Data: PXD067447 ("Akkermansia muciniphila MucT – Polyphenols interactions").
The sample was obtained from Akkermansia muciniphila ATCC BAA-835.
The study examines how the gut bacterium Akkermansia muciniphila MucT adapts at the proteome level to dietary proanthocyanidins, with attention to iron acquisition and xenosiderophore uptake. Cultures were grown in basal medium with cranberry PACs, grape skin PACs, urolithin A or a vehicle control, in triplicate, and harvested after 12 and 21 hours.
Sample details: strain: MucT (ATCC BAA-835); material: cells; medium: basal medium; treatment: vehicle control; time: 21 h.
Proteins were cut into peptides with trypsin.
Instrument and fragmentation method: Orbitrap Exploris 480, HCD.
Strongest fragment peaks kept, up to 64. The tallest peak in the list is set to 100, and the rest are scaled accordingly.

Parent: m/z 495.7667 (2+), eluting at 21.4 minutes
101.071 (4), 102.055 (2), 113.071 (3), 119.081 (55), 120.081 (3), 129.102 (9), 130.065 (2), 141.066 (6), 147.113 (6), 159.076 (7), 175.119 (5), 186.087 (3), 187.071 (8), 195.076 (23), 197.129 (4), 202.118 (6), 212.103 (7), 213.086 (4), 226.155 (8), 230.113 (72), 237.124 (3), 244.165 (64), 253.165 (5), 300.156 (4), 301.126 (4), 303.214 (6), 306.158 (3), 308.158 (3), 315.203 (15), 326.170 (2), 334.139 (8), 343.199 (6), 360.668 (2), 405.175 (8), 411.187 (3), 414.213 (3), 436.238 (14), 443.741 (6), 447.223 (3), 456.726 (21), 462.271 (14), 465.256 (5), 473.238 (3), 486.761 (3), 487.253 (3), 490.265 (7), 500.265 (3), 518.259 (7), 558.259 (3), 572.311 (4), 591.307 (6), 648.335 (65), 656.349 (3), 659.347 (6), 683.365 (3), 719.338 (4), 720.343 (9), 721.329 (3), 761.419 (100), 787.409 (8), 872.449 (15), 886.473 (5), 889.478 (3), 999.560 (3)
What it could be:
* TQLGEFAPK, near certain
PTMs: none
Error: +0.7 ppm
Share of listed intensity explained: 66%
Protein's organism: Akkermansia muciniphila
Residues whose order the peaks leave open: G4-E5
Interpreted peaks: 101.071 is imm(Q) | 102.055 is imm(E) | 120.081 is imm(F) | 129.102 is y1-H2O+ | 147.113 is y1+ | 159.076 is int. GE-CO | 187.071 is int. GE | 202.118 is a2+ | 212.103 is b2-H2O+ | 213.086 is b2-NH3+ | 226.155 is y2-H2O+ | 230.113 is b2+ | 244.165 is y2+ | 300.156 is int. LGE | 315.203 is y3+ | 326.170 is b3-NH3+ | 334.139 is int. GEF | 343.199 is b3+ | 405.175 is int. GEFA | 436.238 is y8-H2O++ | 447.223 is int. LGEF | 462.271 is y4+ | 486.761 is precursor-H2O++ | 487.253 is precursor-NH3++ | 648.335 is y6+ | 761.419 is y7+ | 872.449 is y8-NH3+ | 889.478 is y8+